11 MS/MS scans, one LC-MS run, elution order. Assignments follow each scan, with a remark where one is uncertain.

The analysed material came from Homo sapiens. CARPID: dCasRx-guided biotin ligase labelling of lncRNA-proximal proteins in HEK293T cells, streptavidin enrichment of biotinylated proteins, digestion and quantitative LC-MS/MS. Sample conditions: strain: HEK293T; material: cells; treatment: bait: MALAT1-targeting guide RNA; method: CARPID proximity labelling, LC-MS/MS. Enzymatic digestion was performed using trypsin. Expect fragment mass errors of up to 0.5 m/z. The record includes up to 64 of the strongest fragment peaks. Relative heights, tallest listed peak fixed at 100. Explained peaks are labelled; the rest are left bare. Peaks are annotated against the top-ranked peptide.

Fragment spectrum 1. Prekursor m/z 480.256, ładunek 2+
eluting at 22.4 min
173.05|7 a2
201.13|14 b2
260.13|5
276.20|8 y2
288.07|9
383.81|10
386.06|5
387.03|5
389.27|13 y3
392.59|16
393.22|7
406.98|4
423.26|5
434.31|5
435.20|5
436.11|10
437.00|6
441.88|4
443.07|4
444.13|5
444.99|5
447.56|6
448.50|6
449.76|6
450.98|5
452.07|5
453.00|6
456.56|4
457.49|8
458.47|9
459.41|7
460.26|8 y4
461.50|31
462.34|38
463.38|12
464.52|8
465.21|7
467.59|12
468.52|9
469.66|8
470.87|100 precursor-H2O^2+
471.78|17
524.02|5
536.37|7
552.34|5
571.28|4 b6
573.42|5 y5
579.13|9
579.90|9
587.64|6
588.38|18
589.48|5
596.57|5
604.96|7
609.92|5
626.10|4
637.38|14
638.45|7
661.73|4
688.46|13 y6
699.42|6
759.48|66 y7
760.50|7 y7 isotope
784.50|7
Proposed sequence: AQ[Deamidated]ADLALEK (0.95)
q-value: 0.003

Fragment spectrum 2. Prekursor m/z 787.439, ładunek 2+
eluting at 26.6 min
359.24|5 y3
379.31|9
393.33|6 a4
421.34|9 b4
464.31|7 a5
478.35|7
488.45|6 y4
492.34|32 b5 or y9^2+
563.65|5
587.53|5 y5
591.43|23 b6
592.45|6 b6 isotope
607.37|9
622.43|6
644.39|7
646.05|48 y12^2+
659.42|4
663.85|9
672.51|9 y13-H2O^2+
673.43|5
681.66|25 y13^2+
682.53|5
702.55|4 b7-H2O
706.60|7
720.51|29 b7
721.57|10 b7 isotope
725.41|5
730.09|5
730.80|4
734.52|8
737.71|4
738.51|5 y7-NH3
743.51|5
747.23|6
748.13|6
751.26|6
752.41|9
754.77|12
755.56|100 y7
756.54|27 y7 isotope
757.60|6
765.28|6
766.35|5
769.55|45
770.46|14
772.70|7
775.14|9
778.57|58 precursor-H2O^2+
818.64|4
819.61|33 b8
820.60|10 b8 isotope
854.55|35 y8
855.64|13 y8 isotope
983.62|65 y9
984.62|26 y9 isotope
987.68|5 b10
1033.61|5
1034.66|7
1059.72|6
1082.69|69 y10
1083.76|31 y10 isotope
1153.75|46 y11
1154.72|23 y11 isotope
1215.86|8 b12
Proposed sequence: IVAHAVEVPAVQ[Deamidated]SPR (0.98)
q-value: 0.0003

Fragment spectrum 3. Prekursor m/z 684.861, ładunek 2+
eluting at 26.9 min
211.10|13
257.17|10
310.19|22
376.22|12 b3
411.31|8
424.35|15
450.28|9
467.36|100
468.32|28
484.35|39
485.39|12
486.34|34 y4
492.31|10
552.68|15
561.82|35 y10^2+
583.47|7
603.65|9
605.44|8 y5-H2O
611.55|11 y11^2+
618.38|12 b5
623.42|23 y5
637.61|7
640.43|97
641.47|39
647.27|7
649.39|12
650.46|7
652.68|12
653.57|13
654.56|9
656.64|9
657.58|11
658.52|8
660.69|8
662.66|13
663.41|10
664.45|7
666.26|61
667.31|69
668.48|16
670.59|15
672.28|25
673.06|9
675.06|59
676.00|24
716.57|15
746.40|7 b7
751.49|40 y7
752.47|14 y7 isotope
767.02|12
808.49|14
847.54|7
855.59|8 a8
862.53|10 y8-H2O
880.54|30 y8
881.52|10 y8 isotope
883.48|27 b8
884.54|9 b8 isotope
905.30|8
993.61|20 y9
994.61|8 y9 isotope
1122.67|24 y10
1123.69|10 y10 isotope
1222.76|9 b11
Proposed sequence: FVQ[Deamidated]LEGAHPLEK (0.99)
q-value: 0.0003

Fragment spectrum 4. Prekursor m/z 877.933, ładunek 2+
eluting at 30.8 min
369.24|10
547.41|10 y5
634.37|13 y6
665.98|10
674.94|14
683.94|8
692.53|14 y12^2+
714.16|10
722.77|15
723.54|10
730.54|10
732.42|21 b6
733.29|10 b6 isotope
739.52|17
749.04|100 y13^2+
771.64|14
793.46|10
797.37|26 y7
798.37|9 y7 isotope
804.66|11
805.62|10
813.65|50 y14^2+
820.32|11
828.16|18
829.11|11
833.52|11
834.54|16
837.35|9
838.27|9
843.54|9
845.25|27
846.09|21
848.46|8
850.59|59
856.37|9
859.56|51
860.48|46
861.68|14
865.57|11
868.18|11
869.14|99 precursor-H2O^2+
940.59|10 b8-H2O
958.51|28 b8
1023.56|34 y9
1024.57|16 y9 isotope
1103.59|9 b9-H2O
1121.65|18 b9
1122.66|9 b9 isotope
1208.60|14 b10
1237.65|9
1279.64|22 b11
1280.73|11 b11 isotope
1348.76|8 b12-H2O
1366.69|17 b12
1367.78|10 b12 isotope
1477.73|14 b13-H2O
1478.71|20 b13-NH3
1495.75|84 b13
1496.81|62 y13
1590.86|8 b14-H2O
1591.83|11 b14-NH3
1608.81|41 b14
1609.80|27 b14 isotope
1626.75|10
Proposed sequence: EELGFRPEYSASQ[Deamidated]LK (0.98)
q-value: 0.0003

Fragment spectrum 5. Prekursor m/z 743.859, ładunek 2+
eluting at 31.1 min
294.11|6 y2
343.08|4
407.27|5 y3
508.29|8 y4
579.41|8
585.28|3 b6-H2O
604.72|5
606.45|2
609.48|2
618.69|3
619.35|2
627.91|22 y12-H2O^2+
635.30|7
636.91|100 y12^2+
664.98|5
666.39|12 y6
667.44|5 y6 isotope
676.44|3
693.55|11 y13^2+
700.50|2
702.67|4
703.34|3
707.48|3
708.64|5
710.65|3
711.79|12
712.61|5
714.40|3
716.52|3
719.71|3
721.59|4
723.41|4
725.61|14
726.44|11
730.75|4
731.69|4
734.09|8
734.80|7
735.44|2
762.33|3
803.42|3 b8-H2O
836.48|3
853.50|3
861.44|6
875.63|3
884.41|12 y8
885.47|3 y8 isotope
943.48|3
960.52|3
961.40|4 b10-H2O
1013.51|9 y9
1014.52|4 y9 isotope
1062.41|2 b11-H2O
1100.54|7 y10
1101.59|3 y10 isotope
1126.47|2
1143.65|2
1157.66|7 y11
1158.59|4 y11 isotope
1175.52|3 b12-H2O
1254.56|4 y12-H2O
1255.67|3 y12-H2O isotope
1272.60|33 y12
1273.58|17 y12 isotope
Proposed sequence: TLN[Deamidated]GSEM[Oxidation]ASATLFK (0.95)
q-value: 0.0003

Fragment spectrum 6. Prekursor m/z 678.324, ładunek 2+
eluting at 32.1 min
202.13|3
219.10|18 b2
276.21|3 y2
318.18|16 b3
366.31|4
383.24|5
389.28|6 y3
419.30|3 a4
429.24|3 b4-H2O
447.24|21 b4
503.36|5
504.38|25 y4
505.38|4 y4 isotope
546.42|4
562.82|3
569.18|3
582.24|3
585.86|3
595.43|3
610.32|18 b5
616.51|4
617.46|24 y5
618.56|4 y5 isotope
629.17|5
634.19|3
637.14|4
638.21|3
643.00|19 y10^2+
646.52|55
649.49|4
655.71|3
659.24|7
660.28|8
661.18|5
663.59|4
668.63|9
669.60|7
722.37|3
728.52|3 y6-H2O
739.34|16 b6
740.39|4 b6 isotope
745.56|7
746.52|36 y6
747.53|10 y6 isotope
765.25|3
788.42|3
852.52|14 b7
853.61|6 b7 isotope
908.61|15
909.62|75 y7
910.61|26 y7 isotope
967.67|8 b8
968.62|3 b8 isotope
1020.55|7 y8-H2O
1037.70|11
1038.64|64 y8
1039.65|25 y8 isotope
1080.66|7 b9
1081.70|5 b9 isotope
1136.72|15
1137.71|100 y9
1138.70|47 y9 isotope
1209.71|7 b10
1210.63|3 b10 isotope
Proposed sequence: AM[Oxidation]VEYEIDLQ[Deamidated]K (0.99)
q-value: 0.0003

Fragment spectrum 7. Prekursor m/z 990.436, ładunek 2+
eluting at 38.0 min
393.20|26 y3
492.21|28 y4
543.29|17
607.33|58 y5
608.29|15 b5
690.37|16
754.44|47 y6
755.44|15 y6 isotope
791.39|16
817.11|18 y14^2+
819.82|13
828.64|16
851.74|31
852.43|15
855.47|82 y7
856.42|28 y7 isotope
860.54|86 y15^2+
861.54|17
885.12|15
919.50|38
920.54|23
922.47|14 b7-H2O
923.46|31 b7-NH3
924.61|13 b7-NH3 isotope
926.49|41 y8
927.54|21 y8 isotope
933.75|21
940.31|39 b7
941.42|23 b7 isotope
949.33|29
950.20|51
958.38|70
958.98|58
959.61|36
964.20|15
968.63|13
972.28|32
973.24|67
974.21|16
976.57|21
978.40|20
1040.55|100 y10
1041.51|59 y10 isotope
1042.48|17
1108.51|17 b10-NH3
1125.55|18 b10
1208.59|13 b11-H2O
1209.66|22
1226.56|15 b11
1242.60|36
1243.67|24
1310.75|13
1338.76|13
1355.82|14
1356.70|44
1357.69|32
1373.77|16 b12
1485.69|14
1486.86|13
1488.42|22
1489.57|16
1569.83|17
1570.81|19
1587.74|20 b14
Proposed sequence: LFSMENW[Dioxidation]GGATFDVAM[Oxidation]R (0.60); or LFSM[Dioxidation]ENWGGATFDVAM[Oxidation]R (0.25)

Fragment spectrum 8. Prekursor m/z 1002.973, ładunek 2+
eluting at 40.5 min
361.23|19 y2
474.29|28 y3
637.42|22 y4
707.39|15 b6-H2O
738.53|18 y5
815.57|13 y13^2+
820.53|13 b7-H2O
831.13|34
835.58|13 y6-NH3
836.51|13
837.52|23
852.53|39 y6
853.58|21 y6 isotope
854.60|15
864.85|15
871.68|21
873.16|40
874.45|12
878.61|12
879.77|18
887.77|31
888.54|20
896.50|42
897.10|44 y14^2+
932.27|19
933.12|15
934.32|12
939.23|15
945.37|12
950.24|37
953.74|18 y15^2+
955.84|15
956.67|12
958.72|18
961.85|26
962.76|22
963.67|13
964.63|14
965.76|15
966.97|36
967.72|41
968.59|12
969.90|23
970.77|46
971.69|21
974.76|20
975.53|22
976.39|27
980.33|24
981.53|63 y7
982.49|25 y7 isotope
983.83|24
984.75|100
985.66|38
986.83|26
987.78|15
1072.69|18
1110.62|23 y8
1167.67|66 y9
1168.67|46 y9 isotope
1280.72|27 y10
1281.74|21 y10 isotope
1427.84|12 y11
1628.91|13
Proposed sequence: VLYSN[Deamidated]M[Oxidation]LGEENTYLWR (0.85)

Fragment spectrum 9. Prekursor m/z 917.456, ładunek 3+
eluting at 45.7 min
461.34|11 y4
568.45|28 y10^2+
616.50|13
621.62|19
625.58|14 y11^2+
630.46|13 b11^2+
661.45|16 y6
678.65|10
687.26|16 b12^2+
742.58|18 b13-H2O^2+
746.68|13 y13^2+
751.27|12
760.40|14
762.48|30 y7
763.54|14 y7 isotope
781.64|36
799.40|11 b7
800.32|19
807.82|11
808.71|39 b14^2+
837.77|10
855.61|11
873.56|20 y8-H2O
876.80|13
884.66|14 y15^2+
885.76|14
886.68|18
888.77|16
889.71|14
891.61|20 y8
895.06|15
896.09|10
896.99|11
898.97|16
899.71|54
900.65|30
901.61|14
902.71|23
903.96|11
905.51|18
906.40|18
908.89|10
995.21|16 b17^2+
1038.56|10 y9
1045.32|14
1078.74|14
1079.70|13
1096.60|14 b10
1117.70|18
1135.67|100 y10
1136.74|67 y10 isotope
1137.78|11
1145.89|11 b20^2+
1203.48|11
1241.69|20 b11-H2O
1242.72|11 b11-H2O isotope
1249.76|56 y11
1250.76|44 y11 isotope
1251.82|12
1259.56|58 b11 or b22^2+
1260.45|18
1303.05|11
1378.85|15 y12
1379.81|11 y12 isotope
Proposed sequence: EQNKPDSSPLYIQ[Deamidated]NPFETSLNISK (0.60); or EQNKPDSSPLYIQN[Deamidated]PFETSLNISK (0.25)

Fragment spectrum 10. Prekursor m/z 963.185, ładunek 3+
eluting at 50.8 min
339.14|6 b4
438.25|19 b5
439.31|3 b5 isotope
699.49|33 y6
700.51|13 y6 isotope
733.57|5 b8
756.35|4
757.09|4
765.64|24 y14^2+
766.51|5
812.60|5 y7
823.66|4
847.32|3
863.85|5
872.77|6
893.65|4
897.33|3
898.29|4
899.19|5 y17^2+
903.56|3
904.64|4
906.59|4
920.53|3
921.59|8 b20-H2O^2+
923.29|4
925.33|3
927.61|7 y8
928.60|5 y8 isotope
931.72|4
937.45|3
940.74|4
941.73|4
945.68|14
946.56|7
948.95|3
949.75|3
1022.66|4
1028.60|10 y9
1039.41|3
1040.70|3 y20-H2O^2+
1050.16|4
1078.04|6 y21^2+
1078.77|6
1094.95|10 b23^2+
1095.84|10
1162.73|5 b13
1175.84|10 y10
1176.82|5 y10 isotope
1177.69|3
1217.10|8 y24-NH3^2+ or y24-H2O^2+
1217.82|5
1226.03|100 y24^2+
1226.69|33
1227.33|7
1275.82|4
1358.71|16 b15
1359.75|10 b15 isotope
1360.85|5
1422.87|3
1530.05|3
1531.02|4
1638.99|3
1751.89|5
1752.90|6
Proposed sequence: PAAVVPPTGPGM[Oxidation]APVPTGVFTDIPISNIR (0.60); or PAAVVPPTGP[Oxidation]GMAPVPTGVFTDIPISNIR (0.30)

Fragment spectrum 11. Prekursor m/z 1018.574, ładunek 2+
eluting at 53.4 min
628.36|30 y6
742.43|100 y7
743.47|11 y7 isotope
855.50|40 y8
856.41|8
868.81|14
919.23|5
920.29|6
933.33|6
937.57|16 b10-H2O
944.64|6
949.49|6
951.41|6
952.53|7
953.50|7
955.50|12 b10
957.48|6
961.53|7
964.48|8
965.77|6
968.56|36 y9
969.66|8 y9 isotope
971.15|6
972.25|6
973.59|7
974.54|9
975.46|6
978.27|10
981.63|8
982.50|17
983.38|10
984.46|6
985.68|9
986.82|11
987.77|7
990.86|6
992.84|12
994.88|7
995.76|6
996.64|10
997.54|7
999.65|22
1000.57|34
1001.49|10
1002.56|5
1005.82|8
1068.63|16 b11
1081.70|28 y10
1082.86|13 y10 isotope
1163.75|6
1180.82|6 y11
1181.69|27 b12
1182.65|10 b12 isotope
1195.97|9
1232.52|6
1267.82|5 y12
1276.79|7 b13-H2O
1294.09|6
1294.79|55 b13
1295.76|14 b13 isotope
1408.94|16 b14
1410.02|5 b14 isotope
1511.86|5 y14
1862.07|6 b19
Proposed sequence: LVAAAVEDSVLLLNPALGDR (0.99)
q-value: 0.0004